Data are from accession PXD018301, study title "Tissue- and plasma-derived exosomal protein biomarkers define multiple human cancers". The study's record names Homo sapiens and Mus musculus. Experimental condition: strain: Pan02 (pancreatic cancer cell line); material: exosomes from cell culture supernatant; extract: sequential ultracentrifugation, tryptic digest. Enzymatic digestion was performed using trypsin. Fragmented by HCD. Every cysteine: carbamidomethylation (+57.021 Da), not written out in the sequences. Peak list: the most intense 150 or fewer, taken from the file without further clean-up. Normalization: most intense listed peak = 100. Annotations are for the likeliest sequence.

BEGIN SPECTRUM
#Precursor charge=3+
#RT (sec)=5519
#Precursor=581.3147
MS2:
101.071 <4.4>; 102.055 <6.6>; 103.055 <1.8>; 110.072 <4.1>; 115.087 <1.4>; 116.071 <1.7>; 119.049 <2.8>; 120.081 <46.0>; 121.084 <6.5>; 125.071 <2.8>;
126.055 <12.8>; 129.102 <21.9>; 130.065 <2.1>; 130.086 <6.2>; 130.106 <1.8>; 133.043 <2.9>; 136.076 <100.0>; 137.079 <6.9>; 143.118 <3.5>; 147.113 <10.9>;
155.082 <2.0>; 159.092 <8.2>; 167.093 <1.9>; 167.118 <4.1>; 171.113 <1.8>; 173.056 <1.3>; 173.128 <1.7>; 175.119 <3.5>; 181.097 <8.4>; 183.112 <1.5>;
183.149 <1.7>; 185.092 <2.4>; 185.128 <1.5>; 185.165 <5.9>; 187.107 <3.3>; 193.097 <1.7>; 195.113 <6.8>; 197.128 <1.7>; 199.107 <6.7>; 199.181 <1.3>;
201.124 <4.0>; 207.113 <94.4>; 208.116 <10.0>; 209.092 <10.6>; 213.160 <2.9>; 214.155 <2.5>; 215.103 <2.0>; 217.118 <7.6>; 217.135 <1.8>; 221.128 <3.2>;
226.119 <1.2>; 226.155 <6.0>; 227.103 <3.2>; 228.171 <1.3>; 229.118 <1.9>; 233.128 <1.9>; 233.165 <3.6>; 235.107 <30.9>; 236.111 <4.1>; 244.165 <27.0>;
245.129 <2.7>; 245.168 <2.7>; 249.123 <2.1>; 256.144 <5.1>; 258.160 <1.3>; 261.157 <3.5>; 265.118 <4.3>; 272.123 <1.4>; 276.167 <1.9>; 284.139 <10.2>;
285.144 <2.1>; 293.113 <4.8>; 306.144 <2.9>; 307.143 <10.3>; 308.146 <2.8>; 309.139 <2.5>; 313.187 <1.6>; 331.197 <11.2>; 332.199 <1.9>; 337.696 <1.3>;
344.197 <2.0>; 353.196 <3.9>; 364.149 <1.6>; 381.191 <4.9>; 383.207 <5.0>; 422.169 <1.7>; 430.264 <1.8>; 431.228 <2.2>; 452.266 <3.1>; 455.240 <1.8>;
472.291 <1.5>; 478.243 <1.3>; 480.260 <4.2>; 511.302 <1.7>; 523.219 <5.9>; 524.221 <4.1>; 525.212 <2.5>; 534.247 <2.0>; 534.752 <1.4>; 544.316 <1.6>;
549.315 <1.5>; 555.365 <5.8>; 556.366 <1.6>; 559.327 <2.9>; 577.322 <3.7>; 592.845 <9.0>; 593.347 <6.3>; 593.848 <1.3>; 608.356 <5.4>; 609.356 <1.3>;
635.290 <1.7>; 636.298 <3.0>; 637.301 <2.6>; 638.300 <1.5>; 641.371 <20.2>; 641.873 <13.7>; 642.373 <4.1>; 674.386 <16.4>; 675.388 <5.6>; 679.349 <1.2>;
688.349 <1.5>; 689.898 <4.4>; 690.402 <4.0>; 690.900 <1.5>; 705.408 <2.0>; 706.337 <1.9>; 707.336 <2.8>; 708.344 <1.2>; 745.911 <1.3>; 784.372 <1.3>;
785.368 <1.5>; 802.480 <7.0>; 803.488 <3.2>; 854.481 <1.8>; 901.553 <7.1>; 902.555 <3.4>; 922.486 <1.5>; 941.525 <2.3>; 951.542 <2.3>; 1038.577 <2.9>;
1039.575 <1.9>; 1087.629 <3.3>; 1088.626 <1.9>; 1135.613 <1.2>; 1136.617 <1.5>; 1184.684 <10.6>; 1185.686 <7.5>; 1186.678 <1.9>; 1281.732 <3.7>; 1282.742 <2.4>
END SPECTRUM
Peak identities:
- y1+, 147.113
- y2+, 244.165
- y3+, 331.197
- y4+, 430.264
- y6+, 674.386
- y6++, 337.696
- y7+, 802.480
- y8+, 901.553
- y9+, 1087.629
- y9++, 544.316
- y10+, 1184.684
- y10++, 592.845
- y11+, 1281.732
- y11++, 641.371
- y12++, 689.898
- b2+, 235.107
- b3+, 364.149
- y1-H2O+, 129.102
- y1-NH3+, 130.086
- y2-H2O+, 226.155
- y3-H2O+, 313.187
- y5-H2O+, 559.327
- y13-NH3++, 745.911
- a2+, 207.113
- int PP-CO, 167.118
- int SP, 185.092
- int VS, 187.107
- int PP, 195.113
- int EP-CO, 199.107
- int EP-H2O, 209.092
- int PF-CO, 217.135
- int EP, 227.103
- int VK, 228.171
- int PF, 245.129
- int PW-CO, 256.144
- int YE-CO, 265.118
- int PW, 284.139
- int YE, 293.113
- int PFV, 344.197
- int PPW, 381.191
- int PWV, 383.207
- int PFVS, 431.228
- int VKPF, 472.291
- int PPPW, 478.243
- int PPWV, 480.260
- int PWVK, 511.302
- int PPWVK, 608.356
- int PPPWVK, 705.408
- E immonium, 102.055
- F immonium, 120.081
- Y immonium, 136.076
- W immonium, 159.092
- F immonium M+1, 121.084
- y1-H2O+ M+1, 130.106
- Y immonium M+1, 137.079
- a2+ M+1, 208.116
- b2+ M+1, 236.111
- y2+ M+1, 245.168
- int PW M+1, 285.144
- y3+ M+1, 332.199
- y10++ M+1, 593.347
- y10++ M+2, 593.848
- int PPWVK M+1, 609.356
- y11++ M+1, 641.873
- y11++ M+2, 642.373
- y6+ M+1, 675.388
- y12++ M+1, 690.402
- y12++ M+2, 690.900
- y7+ M+1, 803.488
- y8+ M+1, 902.555
- y9+ M+1, 1088.626
- y10+ M+1, 1185.686
- y11+ M+1, 1282.742
Putative peptide: AYEPPPWVKPFVSPK
How sure: 99%
Alternative assignments: none
PTMs: none
Molecular formula: C87H124N18O20
Monoisotopic mass: 1740.9239 Da
Residues whose order the peaks leave open: A1-Y2, P10-F11